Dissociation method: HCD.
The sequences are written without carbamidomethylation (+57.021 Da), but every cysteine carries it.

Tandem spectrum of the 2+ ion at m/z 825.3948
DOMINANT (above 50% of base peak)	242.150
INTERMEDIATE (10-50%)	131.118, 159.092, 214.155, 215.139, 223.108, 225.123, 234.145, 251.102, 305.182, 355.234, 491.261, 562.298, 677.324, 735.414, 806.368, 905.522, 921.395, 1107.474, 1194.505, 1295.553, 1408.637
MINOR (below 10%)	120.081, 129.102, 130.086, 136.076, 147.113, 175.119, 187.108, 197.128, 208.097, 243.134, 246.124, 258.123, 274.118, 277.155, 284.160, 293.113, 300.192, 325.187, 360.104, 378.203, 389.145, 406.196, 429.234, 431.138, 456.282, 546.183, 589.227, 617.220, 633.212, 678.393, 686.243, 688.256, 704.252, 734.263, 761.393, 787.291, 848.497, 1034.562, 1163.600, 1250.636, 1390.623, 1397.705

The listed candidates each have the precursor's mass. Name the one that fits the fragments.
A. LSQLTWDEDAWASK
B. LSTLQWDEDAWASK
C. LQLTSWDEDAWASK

Which one? C, LQLTSWDEDAWASK.

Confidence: 99%
Interpreted peaks:
129.102	y1-18
130.086	y1-17
147.113	y1
159.092	immonium W
197.128	int LT-18
214.155	a2
215.139	int LT
225.123	b2-17
234.145	y2
242.150	b2
246.124	int SW-28
258.123	int AW
274.118	int SW
305.182	y3
355.234	b3
360.104	int DED
389.145	int SWD
431.138	int DEDA
456.282	b4
491.261	y4
546.183	int WDED
562.298	y5
677.324	y6
806.368	y7
921.395	y8
1107.474	y9
1194.505	y10
1295.553	y11
1390.623	y12-18
1408.637	y12